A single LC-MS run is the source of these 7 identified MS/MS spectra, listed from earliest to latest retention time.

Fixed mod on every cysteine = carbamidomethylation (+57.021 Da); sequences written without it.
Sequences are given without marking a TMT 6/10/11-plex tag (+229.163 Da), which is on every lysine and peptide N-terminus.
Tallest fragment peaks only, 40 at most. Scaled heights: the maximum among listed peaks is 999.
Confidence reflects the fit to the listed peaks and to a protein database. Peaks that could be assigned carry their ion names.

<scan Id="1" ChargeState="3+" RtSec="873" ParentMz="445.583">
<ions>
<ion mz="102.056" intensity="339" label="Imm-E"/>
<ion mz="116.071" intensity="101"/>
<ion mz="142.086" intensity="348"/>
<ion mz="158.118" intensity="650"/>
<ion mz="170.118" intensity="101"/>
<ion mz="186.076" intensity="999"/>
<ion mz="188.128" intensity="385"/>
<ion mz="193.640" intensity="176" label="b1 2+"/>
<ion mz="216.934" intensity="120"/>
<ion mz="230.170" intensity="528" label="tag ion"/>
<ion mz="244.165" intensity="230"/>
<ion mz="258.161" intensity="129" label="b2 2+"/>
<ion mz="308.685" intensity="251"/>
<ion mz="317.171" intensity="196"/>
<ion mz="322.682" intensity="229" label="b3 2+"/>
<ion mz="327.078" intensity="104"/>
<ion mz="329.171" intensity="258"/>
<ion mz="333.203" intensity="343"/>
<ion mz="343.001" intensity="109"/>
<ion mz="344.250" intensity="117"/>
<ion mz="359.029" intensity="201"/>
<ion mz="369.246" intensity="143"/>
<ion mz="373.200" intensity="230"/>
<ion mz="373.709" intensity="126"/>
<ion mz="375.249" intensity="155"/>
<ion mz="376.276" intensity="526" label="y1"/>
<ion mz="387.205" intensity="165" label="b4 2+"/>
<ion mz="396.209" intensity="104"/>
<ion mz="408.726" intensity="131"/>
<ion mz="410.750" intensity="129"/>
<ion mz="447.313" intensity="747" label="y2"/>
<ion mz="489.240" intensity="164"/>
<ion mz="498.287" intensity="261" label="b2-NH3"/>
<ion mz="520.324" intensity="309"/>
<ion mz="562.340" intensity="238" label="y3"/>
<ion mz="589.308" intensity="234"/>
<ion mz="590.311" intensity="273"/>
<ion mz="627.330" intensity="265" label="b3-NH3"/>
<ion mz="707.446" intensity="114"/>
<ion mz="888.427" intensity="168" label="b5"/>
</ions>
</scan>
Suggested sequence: REEEDAK (confident, 99%)
Explained intensity: 36% | Source protein: Troponin T, fast skeletal muscle (Tnnt3, Q9QZ47) | Species: Mus musculus | Order not shown by the fragments: none

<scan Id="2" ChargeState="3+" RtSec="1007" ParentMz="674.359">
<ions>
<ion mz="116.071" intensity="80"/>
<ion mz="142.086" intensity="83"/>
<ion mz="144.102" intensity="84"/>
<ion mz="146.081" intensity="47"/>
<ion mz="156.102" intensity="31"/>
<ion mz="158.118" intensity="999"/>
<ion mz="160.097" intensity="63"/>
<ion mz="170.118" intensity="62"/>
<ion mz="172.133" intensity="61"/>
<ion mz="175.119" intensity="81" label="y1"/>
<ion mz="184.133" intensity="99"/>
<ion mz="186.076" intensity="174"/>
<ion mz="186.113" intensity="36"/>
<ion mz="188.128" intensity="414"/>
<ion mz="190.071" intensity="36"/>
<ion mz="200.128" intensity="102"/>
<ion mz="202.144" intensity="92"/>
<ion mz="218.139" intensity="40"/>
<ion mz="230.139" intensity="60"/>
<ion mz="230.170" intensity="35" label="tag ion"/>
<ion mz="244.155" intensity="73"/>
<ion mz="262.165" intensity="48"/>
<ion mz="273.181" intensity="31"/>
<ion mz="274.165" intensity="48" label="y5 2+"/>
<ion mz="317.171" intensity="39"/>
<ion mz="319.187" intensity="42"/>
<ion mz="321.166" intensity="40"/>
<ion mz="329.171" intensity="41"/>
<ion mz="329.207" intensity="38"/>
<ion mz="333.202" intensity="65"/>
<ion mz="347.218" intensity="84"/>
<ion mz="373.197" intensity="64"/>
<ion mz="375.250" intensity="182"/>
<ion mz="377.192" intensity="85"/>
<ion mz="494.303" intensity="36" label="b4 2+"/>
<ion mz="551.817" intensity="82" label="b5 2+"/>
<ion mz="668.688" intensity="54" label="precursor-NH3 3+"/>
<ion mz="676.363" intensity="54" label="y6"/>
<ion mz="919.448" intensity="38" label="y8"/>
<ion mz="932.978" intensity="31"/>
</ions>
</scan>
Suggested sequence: EKRDDQDEVSSVR (probable, 90%)
Explained intensity: 11% | Source protein: La ribonucleoprotein 1B (Larp1b, F6U5V1) | Species: Mus musculus | Order not shown by the fragments: E1-D4, Q6-D7, V9-V12

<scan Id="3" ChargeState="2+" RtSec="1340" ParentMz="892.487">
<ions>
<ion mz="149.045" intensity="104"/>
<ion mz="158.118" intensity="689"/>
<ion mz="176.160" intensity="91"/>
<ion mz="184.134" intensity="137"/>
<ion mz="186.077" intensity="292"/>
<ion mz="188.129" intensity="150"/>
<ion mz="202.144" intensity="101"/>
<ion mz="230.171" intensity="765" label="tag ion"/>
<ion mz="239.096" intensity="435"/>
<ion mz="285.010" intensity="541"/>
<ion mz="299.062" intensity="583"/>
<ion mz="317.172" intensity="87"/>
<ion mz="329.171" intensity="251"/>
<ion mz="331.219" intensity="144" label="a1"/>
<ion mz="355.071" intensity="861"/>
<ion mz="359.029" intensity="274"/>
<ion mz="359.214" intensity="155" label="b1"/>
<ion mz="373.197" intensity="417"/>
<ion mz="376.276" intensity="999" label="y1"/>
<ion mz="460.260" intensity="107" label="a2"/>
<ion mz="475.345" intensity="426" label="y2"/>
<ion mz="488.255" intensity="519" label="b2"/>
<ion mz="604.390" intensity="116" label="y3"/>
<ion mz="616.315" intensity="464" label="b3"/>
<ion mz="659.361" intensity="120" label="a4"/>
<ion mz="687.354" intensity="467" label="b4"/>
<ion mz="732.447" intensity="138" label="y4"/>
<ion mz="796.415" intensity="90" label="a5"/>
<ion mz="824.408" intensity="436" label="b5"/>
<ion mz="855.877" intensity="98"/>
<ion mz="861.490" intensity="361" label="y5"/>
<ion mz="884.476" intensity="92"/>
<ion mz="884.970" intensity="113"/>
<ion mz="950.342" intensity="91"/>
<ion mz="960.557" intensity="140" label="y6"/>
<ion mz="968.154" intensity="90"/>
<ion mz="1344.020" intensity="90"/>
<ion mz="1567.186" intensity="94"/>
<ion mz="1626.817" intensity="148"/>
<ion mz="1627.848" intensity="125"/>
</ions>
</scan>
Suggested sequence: EEQAHVEQEVK (confident, 99%)
Explained intensity: 48% | Source protein: Macrophage scavenger receptor types I and II (Msr1, P30204) | Species: Mus musculus | Order not shown by the fragments: none

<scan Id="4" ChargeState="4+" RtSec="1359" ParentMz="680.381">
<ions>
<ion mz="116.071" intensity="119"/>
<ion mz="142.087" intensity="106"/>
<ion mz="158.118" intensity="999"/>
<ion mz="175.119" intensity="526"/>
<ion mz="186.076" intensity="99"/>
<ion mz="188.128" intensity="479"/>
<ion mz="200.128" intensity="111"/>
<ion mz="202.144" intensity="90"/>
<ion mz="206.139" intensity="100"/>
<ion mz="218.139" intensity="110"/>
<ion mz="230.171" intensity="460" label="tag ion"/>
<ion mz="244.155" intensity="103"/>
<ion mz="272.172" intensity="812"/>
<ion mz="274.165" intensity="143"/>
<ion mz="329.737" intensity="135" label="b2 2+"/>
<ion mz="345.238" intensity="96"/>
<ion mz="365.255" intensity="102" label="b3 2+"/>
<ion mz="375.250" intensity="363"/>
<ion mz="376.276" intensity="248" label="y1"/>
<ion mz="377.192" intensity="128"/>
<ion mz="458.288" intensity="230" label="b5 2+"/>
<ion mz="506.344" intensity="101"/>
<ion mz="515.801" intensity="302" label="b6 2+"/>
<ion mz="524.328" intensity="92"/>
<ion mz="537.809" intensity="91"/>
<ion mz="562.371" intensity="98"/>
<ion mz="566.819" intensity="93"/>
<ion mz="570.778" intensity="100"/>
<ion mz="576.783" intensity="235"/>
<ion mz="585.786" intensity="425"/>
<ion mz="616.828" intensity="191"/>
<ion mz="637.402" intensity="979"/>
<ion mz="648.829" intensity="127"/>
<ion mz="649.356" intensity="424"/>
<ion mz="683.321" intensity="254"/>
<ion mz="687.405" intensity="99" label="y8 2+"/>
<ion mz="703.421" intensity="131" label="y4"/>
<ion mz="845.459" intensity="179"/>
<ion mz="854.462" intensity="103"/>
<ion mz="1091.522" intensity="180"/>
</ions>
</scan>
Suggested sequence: KAAADDGEEPKSEPETK (probable, 90%)
Explained intensity: 17% | Source protein: DNA repair nuclease/redox regulator APEX1 (Apex1, P28352) | Species: Mus musculus | Order not shown by the fragments: K1-A2, A4-D5, G7-E9, P10-E13, P14-T16

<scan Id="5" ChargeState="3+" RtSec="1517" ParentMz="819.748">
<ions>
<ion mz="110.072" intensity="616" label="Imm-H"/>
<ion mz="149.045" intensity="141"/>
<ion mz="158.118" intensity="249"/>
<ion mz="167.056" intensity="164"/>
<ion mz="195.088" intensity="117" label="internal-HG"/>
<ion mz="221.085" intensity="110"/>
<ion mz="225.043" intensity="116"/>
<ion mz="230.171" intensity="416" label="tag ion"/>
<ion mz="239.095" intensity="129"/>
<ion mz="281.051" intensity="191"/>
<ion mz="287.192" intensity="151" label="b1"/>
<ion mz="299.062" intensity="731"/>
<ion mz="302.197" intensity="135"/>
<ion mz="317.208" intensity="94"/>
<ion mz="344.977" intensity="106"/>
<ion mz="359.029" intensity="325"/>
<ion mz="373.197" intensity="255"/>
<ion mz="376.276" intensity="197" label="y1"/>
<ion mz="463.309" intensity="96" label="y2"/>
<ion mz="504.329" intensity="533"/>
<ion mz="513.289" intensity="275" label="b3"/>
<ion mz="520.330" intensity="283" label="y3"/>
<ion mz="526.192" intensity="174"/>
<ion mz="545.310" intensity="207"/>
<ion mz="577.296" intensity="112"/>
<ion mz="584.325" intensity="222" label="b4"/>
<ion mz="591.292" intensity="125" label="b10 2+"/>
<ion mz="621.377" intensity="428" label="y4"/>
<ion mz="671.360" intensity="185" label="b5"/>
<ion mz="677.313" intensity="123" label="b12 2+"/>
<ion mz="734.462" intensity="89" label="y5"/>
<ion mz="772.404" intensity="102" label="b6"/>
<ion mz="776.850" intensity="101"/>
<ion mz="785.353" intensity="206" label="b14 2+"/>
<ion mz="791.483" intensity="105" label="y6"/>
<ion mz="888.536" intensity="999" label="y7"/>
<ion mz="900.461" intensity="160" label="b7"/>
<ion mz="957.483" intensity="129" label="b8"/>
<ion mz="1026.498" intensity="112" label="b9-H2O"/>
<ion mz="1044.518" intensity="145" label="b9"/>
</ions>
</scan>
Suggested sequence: GPEASTQGSHGDTDPGLTGSK (confident, 99%)
Explained intensity: 58% | Source protein: Condensin complex subunit 1 (Ncapd2, A0A0R4J0H7) | Species: Mus musculus | Order not shown by the fragments: P2-E3, G11-D12, T13-D14

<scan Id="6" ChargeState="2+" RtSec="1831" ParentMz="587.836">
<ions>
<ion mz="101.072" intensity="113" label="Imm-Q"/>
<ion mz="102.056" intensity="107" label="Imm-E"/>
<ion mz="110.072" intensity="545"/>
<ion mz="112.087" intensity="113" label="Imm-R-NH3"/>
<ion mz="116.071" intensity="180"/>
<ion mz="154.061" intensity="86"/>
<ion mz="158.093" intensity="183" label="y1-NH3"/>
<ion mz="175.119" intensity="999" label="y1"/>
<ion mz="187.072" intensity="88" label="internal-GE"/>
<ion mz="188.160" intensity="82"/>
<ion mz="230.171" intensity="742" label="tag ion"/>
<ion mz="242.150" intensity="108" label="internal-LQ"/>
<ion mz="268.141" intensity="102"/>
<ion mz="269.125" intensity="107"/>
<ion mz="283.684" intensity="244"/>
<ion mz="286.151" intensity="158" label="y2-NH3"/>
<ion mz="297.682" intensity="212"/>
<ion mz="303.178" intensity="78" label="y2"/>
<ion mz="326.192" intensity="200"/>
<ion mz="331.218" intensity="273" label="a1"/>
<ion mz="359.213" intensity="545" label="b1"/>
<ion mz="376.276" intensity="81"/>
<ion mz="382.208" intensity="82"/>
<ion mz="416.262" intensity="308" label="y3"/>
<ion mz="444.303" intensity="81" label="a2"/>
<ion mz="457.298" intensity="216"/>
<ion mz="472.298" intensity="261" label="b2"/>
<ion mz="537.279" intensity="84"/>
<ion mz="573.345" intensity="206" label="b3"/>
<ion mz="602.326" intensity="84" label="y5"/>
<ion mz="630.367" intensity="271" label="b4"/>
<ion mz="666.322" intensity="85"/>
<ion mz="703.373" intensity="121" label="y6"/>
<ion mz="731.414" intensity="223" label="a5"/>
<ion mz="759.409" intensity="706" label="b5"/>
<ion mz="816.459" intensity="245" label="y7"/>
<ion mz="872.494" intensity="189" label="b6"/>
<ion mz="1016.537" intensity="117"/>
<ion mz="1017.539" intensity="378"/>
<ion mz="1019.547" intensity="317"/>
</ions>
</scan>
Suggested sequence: ELTGELQR (confident, 99%)
Explained intensity: 67% | Source protein: E3 ubiquitin-protein ligase TRIM32 (Trim32, Q8CH72) | Species: Mus musculus | Order not shown by the fragments: none

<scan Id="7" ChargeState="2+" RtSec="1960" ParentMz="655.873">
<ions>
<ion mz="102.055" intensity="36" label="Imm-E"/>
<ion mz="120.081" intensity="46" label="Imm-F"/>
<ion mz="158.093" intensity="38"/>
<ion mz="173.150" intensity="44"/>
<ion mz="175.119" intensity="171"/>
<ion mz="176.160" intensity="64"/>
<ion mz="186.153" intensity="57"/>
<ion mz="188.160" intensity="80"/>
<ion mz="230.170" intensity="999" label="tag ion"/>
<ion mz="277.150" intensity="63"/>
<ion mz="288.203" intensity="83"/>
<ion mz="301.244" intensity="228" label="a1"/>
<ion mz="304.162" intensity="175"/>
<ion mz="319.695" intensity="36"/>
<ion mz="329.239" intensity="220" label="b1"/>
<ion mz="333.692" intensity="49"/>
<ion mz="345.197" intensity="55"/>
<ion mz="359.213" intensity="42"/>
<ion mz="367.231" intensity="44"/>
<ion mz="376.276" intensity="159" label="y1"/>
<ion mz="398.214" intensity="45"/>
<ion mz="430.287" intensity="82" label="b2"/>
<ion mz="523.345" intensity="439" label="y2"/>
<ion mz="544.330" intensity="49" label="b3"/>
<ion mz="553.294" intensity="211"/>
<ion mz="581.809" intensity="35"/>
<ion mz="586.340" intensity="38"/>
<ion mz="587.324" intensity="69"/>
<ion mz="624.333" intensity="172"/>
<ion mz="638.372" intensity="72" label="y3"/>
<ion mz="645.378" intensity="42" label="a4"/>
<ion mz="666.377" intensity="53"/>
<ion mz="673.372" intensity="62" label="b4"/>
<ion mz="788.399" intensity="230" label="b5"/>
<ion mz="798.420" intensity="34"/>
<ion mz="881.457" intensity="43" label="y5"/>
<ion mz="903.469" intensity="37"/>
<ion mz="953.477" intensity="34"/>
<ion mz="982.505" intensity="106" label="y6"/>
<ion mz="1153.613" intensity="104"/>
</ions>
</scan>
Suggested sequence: VTNEDFK (confident, 99%)
Explained intensity: 61% | Source protein: 26S proteasome regulatory subunit 4 (Psmc1, P62192) | Species: Mus musculus | Order not shown by the fragments: none

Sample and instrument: Sample source (organism): Mus musculus. The protein sample was treated with trypsin for digestion. Setup: Q Exactive, HCD.